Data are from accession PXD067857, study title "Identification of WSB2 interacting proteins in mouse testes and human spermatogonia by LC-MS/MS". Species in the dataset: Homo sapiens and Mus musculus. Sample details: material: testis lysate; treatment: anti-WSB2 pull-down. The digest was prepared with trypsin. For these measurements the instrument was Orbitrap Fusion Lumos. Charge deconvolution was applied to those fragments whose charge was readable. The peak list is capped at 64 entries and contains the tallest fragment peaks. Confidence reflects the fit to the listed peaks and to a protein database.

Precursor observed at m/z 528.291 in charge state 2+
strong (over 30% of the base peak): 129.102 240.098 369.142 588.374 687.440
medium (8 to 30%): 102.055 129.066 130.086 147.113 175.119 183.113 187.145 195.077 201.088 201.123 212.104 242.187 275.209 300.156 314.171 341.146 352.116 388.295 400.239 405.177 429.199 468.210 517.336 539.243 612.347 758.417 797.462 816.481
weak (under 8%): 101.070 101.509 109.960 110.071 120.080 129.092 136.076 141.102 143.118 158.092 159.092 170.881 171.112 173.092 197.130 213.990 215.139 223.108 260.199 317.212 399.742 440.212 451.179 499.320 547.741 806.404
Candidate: [Glu->pyro-Glu]-EQEVAELKK 75%
Observed mass: 1054.567 Da
What each peak is: 101.07 imm Q | 102.06 imm E | 129.10 y1-H2O | 130.09 y1-NH3 | 143.12 internal VA-CO | 147.11 y1 | 171.11 internal VA | 173.09 internal AE-CO | 201.09 internal AE | 212.10 a2 | 240.10 b2 | 242.19 internal LK | 275.21 y2 | 300.16 internal EVA | 314.17 internal AEL | 341.15 a3 | 352.12 b3-NH3 | 369.14 b3 | 388.30 y3 | 399.74 y7-H2O 2+ | 400.24 y7-NH3 2+ | 429.20 internal EVAE | 440.21 a4 | 451.18 b4-NH3 | 468.21 b4 | 499.32 y4-H2O | 517.34 y4 | 539.24 b5 | 588.37 y5 | 687.44 y6 | 816.48 y7